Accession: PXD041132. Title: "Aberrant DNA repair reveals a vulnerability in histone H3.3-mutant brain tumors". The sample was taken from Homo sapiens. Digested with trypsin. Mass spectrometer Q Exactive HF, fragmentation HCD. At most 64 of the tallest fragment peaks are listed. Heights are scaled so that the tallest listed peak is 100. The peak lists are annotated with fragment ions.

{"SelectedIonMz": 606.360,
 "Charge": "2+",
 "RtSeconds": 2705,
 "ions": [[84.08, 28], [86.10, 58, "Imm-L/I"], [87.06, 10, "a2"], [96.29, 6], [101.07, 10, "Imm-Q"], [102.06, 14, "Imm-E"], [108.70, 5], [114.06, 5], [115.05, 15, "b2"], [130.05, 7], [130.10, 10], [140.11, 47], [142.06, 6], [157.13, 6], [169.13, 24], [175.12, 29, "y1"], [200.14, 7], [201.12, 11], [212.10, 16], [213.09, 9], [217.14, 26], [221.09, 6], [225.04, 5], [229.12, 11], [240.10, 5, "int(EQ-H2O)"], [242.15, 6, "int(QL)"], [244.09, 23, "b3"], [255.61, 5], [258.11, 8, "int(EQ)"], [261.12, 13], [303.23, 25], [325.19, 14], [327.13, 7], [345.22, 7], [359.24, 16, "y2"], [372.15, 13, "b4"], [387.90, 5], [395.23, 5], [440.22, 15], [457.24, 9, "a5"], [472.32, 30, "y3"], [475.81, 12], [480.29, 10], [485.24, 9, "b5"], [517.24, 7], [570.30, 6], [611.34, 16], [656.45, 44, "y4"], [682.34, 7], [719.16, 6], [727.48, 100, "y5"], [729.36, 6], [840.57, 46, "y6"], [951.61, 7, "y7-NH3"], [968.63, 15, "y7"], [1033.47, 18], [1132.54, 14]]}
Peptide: GGEQLAK[+56.0262]LK[+56.0262]R
Chance of being right: 0.90
Modifications: propionylation on K7 and propionylation on K9
Chemical formula: C53H94N16O16
Calculated mass: 1210.7034 Da
Bond coverage: 8 of 9
Source protein: V-type proton ATPase subunit D (ATP6V1D, Q9Y5K8)
Residues: 127-136
Taxon: Homo sapiens
Residues the ladder does not order: none